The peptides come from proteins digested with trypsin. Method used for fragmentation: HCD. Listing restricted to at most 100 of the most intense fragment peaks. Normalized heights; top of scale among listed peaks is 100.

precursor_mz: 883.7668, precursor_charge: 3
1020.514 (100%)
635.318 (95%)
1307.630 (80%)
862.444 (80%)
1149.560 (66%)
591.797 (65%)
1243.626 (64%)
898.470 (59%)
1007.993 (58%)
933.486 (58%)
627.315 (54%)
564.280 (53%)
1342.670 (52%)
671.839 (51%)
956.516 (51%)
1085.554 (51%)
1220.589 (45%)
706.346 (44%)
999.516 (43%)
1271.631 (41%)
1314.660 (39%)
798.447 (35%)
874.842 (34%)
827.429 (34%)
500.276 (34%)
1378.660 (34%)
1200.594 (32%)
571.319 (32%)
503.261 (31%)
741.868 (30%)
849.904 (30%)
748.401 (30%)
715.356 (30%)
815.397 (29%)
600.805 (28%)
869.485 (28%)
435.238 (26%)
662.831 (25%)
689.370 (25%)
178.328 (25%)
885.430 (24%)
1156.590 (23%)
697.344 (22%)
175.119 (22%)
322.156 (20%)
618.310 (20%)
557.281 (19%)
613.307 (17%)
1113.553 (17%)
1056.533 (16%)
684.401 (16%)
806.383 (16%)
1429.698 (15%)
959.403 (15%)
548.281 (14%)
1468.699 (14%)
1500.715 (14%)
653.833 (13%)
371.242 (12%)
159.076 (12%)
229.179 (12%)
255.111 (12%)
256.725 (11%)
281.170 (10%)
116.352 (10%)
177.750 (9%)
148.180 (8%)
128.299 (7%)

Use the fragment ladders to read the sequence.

The precursor has m/z 883.7668 and charge 3+, which gives a neutral mass of 2648.279 Da.

The y-ion series, read from the C-terminus, with a start of 19.018 (water plus a proton):
y1 175.119: +156.101 = R
y2 322.156: +147.037 = M(+15.99)
y3 435.238: +113.082 = L/I
y4 564.280: +129.042 = E
y5 635.318: +71.038 = A
y6 748.401: +113.083 = L/I
y7 862.444: +114.043 = N
y8 933.486: +71.042 = A
y9 1020.514: +87.028 = S
y10 1149.560: +129.046 = E
y11 1220.589: +71.029 = A
y12 1307.630: +87.041 = S
y13 1378.660: +71.030 = A
Remaining mass between the last y ion and MH+: 1270.63 = a stretch that the mass alone does not identify

b series, read from the N-terminus, beginning at a proton (1.007):
b? 503.261: +502.254 = a stretch that the mass alone does not identify
b? 827.429: +324.168 = a stretch that the mass alone does not identify
b? 898.470: +71.041 = A
b? 999.516: +101.046 = T
b? 1056.533: +57.017 = G
b? 1113.553: +57.020 = G
b? 1200.594: +87.041 = S
b? 1271.631: +71.037 = A
b? 1342.670: +71.039 = A
b? 1429.698: +87.028 = S

These singly charged ions give only part of the sequence: (502.254 Da)(324.168 Da)ATGGSAASAESANLAELM(+15.99)R. Leu and Ile weigh the same, so both are written L.

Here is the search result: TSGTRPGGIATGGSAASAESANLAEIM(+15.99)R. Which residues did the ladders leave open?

502.254 Da is TSGTR, whose residues add up to 502.250.
324.168 Da is PGGI, whose residues add up to 324.180.
Calculated mass 2648.282 Da; observed 2648.279 Da.

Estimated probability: 99%
Peaks accounted for: 159.076: GT internal, 175.119: y1, 322.156: y2, 371.242: y3-CH4SO, 435.238: y3, 503.261: b5, 548.281: b13-H2O++, 557.281: b13++, 564.280: y4, 571.319: y5-CH4SO, 591.797: b14-H2O++, 600.805: b14++, 627.315: b15-H2O++, 635.318: y5, 662.831: b16-H2O++, 671.839: b16++, 684.401: y6-CH4SO, 706.346: b17-H2O++, 715.356: b17++, 741.868: b18-H2O++, 748.401: y6, 798.447: y7-CH4SO, 806.383: b19-H2O++, 815.397: b19++, 827.429: b9, 849.904: b20-H2O++, 862.444: y7, 869.485: y8-CH4SO, 885.430: b21-H2O++, 898.470: b10, 933.486: y8, 956.516: y9-CH4SO, 999.516: b11, 1007.993: b23++, 1020.514: y9, 1056.533: b12, 1085.554: y10-CH4SO, 1113.553: b13, 1149.560: y10, 1156.590: y11-CH4SO, 1200.594: b14, 1220.589: y11, 1243.626: y12-CH4SO, 1271.631: b15, 1307.630: y12, 1314.660: y13-CH4SO, 1342.670: b16, 1378.660: y13, 1429.698: b17, 1500.715: b18